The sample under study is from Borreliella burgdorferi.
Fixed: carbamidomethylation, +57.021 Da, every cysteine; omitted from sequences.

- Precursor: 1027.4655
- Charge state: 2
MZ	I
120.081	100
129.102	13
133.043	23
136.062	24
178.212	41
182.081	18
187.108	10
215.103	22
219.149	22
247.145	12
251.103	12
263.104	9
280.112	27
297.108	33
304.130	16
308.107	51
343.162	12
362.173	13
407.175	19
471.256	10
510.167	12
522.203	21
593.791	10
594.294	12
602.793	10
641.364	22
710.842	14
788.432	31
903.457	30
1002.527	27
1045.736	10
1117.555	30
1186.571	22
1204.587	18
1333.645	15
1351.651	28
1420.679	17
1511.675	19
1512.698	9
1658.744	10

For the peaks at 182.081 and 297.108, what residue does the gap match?
Here the gap is 115.027, a match for aspartate (D) with its residue mass of 115.027.

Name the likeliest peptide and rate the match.
INDKGLFDVDSFCFVDY
P(correct): 0.99

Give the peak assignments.
120.081 imm(F), 133.043 imm(C(cam)), 182.081 y(1)+, 187.108 internal-DV-CO, 215.103 internal-DV, 219.149 internal-FV-CO, 247.145 internal-FV, 263.104 internal-FD, 280.112 internal-FC-CO, 297.108 y(2)+, 308.107 internal-FC, 343.162 b(3)+, 362.173 internal-FDV, 407.175 internal-CFV, 471.256 b(4)+, 510.167 internal-DSFC, 522.203 internal-CFVD, 593.791 b(11)-H2O++, 594.294 b(11)-H2O++ isotope, 602.793 b(11)++, 641.364 b(6)+, 788.432 b(7)+, 903.457 b(8)+, 1002.527 b(9)+, 1117.555 b(10)+, 1186.571 b(11)-H2O+, 1204.587 b(11)+, 1333.645 b(12)-H2O+, 1351.651 b(12)+, 1511.675 b(13)+, 1512.698 b(13)+ isotope, 1658.744 b(14)+

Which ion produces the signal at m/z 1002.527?
That peak, m/z 1002.527, is b(9)+: the first 9 residues (INDKGLFDV), charge 1+.

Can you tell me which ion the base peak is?
At m/z 120.081: imm(F), corresponding to the immonium ion of phenylalanine.

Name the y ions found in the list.
y1 and y2.